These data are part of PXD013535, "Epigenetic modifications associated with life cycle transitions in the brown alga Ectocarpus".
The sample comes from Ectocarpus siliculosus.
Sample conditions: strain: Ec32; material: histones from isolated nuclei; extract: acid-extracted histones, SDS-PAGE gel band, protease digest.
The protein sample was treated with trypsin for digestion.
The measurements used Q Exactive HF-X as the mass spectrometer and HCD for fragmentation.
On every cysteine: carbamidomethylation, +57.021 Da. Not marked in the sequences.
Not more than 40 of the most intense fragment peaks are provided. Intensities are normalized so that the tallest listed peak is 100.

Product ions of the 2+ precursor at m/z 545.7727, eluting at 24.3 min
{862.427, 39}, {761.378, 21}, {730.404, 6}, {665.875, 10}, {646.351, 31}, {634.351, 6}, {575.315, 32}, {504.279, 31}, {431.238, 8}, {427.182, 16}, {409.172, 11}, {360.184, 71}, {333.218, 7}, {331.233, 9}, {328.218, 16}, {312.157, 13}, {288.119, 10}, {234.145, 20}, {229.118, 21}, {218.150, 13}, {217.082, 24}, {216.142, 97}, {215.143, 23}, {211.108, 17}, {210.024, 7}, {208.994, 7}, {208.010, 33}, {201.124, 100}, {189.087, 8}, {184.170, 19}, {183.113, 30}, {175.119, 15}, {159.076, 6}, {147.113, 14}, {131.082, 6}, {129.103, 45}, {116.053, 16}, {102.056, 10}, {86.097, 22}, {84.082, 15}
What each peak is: y1+ = 147.113; y2+ = 234.145; y5+ = 504.279; y6+ = 575.315; y7+ = 646.351; y8+ = 761.378; y9+ = 862.427; b2+ = 229.118; y1-H2O+ = 129.103; b2-H2O+ = 211.108; b3-H2O+ = 312.157; b4-H2O+ = 427.182; a1+ = 102.056; a2+ = 201.124; int. TD-CO = 189.087; int. TD = 217.082; int. TDA = 288.119; immonium K-NH3 = 84.082
Sequence: EVTDAAGNVSK [0.99]
Modified residues: none | Molecular formula: C44H75N13O19 | Share of listed intensity explained: 51% | From protein: Elongation factor 3 (Esi_0003_0273, D7FW62) | Residues: 994-1004 | Observed mass: 1089.531 Da